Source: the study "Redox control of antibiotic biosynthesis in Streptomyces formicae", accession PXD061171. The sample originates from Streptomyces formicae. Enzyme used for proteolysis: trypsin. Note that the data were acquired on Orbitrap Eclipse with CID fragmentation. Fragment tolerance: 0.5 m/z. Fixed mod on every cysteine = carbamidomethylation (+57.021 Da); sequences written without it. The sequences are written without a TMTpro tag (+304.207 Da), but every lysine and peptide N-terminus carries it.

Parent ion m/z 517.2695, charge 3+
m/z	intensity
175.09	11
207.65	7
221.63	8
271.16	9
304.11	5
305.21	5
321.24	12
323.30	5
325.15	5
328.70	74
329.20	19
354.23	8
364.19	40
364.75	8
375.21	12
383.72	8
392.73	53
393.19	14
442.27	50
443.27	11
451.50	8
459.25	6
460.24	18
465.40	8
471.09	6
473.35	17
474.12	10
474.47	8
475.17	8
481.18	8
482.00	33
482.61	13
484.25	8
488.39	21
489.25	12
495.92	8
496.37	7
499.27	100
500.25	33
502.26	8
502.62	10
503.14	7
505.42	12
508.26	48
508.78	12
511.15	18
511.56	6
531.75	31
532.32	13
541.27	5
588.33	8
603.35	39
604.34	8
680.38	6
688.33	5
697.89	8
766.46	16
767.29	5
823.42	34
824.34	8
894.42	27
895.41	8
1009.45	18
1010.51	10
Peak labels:
mz,ion
175.09,y1+
221.63,b1++
271.16,b2++
304.11,y2+
328.70,b3++
364.19,b4++
375.21,y3+
392.73,b5++
442.27,b1+
443.27,b1+ isotope
465.40,b6-H2O++
488.39,y4+
496.37,y9-H2O++
505.42,y9++
531.75,b7++
541.27,b2+
588.33,b8++
603.35,y5+
604.34,y5+ isotope
688.33,b10++
766.46,y6+ or b5-H2O+
823.42,y7+
824.34,y7+ isotope
894.42,y8+
895.41,y8+ isotope
1009.45,y9+
1010.51,y9+ isotope
Putative IDs:
- HVDAGYDIAER (prob. 0.99)
Monoisotopic mass: 1548.7857 Da
Matched intensity: 50%
Backbone bonds with an ion: 10 of 10
Protein match: Urocanate hydratase (hutU, A0A291Q9T0)
Protein positions: 527-537
Measured neutral mass: 1548.787 Da